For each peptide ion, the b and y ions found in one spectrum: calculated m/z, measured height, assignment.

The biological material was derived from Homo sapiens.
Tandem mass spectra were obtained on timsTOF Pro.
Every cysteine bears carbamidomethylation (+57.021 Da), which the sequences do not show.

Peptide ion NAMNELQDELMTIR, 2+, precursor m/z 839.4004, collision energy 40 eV
389.251 45 y3
520.291 34 y4
560.213 52 b5
633.375 50 y5
673.297 53 b6
762.418 6 y6
877.445 19 y7
916.383 18 b8
1005.503 44 y8
1045.426 27 b9
1118.587 17 y9
1289.550 100 b11
1361.673 49 y11

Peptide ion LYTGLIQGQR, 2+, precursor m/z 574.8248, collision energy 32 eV
277.155 21 b2
360.199 9 y3
378.202 58 b3
488.258 39 y4
548.308 22 b5
601.342 96 y5
714.426 31 y6
771.447 100 y7
872.495 90 y8
1035.558 47 y9

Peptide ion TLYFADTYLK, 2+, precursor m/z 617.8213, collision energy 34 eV
260.197 37 y2
378.202 37 b3
423.260 19 y3
524.308 28 y4
525.271 44 b4
639.335 32 y5
710.372 55 y6
857.440 26 y7
1020.504 100 y8

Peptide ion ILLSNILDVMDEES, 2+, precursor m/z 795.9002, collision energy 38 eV
227.175 100 b2
364.135 87 y3
479.162 71 y4
541.334 70 b5
610.202 66 y5
654.418 42 b6
709.271 85 y6
767.503 32 b7
882.529 75 b8
937.382 16 y8
981.598 28 b9
1112.638 42 b10
1227.665 77 b11
1356.708 32 b12

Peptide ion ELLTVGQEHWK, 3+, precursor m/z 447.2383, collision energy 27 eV
333.192 76 y2
442.225 100 y7(2+)
470.251 47 y3
613.356 54 b6
727.352 58 y5
784.374 74 y6
883.442 31 y7
984.490 13 y8

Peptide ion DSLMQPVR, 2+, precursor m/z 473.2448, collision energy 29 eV
316.150 36 b3
371.240 57 y3
499.299 28 y4
575.249 23 b5
630.339 100 y5
743.423 47 y6
830.455 44 y7

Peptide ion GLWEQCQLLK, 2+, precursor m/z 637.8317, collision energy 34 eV
260.197 100 y2
486.235 74 b4
501.340 43 y4
661.370 55 y5
789.429 37 y6
918.471 42 y7
1104.551 42 y8

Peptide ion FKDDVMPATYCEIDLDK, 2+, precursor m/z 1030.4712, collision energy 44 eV
375.224 100 y3
490.251 57 y4
506.225 47 b4
605.293 53 b5
736.333 72 b6
892.408 76 y7
904.423 42 b8
1005.471 49 b9
1055.471 21 y8
1227.556 24 y10
1324.609 36 y11
1455.649 24 y12

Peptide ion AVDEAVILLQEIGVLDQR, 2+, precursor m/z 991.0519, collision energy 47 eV
286.140 36 b3
303.178 49 y2
415.182 48 b4
418.204 30 y3
486.219 47 b5
531.289 36 y4
585.288 59 b6
630.357 43 y5
687.378 64 y6
698.372 100 b7
800.462 100 y7
811.456 69 b8
924.540 45 b9
929.505 38 y8
1057.564 45 y9
1170.648 58 y10
1181.641 34 b11
1283.732 34 y11
1396.816 30 y12
1495.884 43 y13

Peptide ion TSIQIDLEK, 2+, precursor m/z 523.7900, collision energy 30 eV
504.266 100 y4
617.350 64 y5
745.409 47 y6
858.493 47 y7
945.525 61 y8

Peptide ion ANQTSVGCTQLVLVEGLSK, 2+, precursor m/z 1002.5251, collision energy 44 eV
314.146 65 b3
404.250 56 y4
415.194 83 b4
502.226 80 b5
533.293 100 y5
601.294 45 b6
632.361 72 y6
658.315 91 b7
745.445 70 y7
818.346 44 b8
957.598 25 y9
1047.452 68 b10
1502.825 38 y14